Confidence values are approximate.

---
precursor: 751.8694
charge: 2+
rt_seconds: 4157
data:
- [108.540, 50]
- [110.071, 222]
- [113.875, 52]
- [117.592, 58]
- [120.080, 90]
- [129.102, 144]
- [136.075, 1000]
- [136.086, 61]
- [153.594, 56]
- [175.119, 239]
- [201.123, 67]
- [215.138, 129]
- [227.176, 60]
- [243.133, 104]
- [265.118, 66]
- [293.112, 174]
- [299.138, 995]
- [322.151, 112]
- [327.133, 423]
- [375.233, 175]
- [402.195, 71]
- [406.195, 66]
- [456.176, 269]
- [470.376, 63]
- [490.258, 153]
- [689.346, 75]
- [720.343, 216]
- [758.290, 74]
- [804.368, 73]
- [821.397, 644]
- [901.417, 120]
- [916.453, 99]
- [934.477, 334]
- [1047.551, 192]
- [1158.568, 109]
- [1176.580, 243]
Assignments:
  175.119 y1
  375.233 y3
  490.258 y4
  720.343 y6
  821.397 y7
  934.477 y8
  1047.551 y9
  327.133 b2
  456.176 b3
  804.368 y7-NH3
  402.195 y7-H2O^2
  916.453 y8-H2O
  299.138 a2
  201.123 internal LS
  215.138 internal LT
  227.176 internal LL
  243.133 internal EL
  265.118 internal YE-CO
  293.112 internal YE
  406.195 internal YEL
  136.075 imm Y
Shortlist: {"YYELLTTEDLSR": "99%"}
Modified residues: none; Explained intensity: 78%; Cleavages seen: 8 of 11; Neutral mass: 1501.724 Da

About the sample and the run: The sample is from Nitrospira moscoviensis. Sample conditions: run type: fraction series; strain: M-1; genome: NZ_CP011801.1; material: cells; medium: NOB mineral salts medium with nitrite; setting: membrane bioreactor, steady state; extract: soluble protein fraction, high pH reversed-phase fractionated; fraction: high pH fraction 4. Enzyme: trypsin. Analysis was carried out on Q Exactive.